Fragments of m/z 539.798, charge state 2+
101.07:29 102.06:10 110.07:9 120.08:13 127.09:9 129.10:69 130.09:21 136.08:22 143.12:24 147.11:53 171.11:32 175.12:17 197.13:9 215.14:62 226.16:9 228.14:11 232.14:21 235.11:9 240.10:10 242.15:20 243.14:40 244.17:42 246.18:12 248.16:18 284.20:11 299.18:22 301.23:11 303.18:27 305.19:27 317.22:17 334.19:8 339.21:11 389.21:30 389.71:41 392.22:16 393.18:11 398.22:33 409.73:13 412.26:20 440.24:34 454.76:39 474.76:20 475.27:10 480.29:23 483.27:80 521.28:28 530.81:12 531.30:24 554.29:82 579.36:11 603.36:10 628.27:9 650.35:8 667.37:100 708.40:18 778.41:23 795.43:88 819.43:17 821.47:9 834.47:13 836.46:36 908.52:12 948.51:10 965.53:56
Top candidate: IEQEVYAVK - 99%
Mods: none | Bond coverage: 7 of 8 | Source protein: Homoserine kinase (thrB, A0AAW8RB43) | Location: 139-147 | Species: Carnobacterium divergens | Neutral mass: 1077.581 Da | Residues whose order the peaks leave open: I1-E2
Peak identities:
129.10	y1-H2O
215.14	a2
147.11	y1
243.14	b2
836.46	y7
101.07	immonium Q
480.29	y4
136.08	immonium Y
130.09	y1-NH3
708.40	y6
317.22	y3
819.43	y7-NH3
409.73	y7-H2O++
246.18	y2
579.36	y5
102.06	immonium E
Likely co-fragmented peptide: IGIQLNHAGR/2 at m/z 539.82, with b2 171.11, y1 175.12, y2 232.14, b3 284.20, y3 303.18, b4 412.26, y4 440.24, y5 554.29, y6 667.37, y7 795.43, y8 908.52

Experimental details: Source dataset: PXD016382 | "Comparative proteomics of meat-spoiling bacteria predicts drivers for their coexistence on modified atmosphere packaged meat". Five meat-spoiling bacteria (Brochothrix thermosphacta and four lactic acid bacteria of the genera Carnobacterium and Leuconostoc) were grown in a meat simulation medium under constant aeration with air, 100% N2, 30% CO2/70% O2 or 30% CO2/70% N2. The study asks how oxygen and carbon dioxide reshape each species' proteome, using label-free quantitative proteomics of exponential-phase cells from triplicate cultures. Conditions of this sample: material: bacterial cells; medium: meat simulation medium; time: exponential growth phase. The sample was digested using trypsin. Data were collected with HCD fragmentation on Q Exactive HF-X.